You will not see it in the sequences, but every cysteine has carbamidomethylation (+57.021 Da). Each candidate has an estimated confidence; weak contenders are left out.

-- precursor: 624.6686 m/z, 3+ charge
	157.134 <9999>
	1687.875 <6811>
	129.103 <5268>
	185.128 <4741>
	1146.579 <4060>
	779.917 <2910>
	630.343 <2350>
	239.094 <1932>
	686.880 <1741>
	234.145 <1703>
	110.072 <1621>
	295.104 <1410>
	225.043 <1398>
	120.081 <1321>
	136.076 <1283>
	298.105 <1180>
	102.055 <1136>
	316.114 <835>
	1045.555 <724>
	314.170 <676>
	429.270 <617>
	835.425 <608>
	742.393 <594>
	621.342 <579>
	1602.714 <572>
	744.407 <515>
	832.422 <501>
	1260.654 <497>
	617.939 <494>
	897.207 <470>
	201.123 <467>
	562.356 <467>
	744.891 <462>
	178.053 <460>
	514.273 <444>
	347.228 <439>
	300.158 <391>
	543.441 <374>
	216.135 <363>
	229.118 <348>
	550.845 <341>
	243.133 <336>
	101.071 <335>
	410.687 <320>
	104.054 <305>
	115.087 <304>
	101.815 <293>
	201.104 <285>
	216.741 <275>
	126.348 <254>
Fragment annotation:
  102.055 imm(E)
  104.054 imm(M)
  110.072 imm(H)
  129.103 y1-H2O
  157.134 a2
  185.128 b2
  201.123 IS internal
  216.135 y2-H2O
  229.118 DL internal
  234.145 y2
  243.133 LE internal
  298.105 EAD-H2O internal
  300.158 ADL internal
  314.170 b3
  316.114 EAD internal
  347.228 y3
  514.273 y9-H2O²⁺
  562.356 y5
  621.342 y11-H2O²⁺
  630.343 y11²⁺
  686.880 y12²⁺
  744.407 y13²⁺
  779.917 y14²⁺
  835.425 y15-H2O²⁺
  1045.555 y9
  1146.579 y10
  1687.875 y15
Peptide call: ALEADLLTNMHTSKISK (near certain, 99%)
Elemental formula: C80H138N22O27S
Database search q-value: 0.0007
Protein match: Neurotensin/neuromedin N (Nts, Q9D3P9)
Position in protein: 31-47
Species: Mus musculus
Precursor neutral mass: 1870.984 Da
Order taken from the database: A1-L2, N9-T12, S13-K14, S16-K17

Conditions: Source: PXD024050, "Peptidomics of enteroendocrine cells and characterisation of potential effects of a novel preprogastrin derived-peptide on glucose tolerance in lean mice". The specimen is from Mus musculus. No protease was used to prepare these peptides. Spectrometer: Q Exactive.